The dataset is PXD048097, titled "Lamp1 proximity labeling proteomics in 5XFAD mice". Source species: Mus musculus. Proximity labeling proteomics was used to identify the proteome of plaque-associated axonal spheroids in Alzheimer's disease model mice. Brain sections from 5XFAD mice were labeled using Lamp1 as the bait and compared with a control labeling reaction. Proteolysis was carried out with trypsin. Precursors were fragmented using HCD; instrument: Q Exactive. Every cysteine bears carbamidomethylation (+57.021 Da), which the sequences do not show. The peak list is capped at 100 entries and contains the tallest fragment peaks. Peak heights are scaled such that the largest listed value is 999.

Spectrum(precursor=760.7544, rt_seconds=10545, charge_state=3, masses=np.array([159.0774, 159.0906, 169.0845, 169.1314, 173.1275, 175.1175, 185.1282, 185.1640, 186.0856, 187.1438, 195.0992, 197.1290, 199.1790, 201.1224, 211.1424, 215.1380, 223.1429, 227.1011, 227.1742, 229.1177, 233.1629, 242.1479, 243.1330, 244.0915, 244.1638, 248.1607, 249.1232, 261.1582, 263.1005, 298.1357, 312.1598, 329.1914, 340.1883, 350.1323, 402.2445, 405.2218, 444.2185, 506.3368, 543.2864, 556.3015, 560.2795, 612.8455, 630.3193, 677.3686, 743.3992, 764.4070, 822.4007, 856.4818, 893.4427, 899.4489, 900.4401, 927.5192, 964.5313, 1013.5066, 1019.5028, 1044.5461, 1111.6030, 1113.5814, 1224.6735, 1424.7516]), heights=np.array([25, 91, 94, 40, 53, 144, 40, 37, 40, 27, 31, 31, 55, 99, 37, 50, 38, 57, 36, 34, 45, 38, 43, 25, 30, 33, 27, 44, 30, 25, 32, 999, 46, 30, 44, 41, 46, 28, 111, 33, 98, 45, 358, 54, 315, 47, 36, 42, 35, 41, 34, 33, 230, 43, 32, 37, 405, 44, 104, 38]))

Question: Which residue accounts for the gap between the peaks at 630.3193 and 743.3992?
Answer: A gap of 113.0799 fits leucine or isoleucine (L/I), residue mass 113.0841.

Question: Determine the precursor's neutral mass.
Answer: A neutral mass of 2279.241 Da follows from (m/z − 1.00728) × 3.

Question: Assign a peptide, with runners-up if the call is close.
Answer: LPLPVVTDEFIEALLSVDPGR, 0.99

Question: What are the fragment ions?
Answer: 175.1175 y1 +R, 329.1914 y3 +PG, 444.2185 y4 +D, 543.2864 y5 +V, 630.3193 y6 +S, 743.3992 y7 +L, 856.4818 y8 +L, 927.5192 y9 +A, 211.1424 b2 +LP, 964.5313 b9, 1111.6030 b10 +F, 1224.6735 b11 +I, 1424.7516 b13 +EA, 312.1598 y3-NH3, 822.4007 y15-H2O++, 169.1314 int. PV-CO, 173.1275 int. VT-CO, 185.1282 int. AL, 197.1290 int. PV, 199.1790 int. LL-CO, 201.1224 int. VT, 215.1380 int. IE-CO, 227.1742 int. LL, 233.1629 int. FI-CO, 243.1330 int. IE, 261.1582 int. FI

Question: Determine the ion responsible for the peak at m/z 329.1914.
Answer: m/z 329.1914: y3, the last 3 residues (PGR), charge 1+.

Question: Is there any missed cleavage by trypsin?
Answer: The peptide contains none.

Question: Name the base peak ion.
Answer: m/z 329.1914 is y3: the last 3 residues (PGR), charge 1+.

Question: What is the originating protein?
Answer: Rapamycin-insensitive companion of mTOR (Rictor, Q6QI06), residues 337 to 357.